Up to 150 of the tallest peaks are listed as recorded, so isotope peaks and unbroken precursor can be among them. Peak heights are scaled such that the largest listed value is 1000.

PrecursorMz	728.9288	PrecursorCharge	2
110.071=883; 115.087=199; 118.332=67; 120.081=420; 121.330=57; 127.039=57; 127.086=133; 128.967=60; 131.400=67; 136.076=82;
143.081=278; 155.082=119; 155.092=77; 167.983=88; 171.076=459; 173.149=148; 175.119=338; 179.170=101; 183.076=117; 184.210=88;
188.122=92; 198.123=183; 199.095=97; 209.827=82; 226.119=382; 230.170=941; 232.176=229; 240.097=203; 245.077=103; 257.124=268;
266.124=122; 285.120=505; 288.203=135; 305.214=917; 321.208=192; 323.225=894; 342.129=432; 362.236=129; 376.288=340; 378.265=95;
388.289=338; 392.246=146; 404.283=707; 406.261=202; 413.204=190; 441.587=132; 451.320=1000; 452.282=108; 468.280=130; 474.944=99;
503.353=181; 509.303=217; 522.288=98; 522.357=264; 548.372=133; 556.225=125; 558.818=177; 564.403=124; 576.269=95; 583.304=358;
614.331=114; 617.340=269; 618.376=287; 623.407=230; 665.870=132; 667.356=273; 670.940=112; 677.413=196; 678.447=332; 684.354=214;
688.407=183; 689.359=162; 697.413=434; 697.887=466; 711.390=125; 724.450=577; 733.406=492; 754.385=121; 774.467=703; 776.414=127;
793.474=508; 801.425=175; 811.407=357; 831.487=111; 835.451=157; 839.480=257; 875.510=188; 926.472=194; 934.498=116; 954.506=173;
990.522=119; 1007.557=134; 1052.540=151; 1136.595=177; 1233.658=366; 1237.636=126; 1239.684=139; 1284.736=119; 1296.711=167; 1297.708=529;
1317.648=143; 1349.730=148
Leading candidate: [TMTpro]-VVDN[Deamidated]TTAK[TMTpro] (confidence 99%)
Modifications: a TMTpro tag on the N-terminus, deamidation on N4 and a TMTpro tag on K8
Theoretical neutral mass: 1455.8430 Da
Explained intensity: 22%
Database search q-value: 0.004
From protein: Ras-related protein Rab-1B (Rab1b, Q9D1G1)
Residues whose order the peaks leave open: none
Peak annotations:
- 305.214: tag ion
- 376.288: a1
- 404.283: b1
- 451.320: y1
- 503.353: b2
- 522.357: y2
- 618.376: b3
- 623.407: y3
- 724.450: y4
- 733.406: b4
- 839.480: y5
- 954.506: y6

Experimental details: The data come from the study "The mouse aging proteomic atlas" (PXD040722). Species sampled: Mus musculus. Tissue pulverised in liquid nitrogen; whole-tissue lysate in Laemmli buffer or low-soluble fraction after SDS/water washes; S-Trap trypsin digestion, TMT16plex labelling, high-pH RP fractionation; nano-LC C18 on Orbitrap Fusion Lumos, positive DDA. Digestion of the proteins employed trypsin. Acquisition instrument: Orbitrap Fusion Lumos.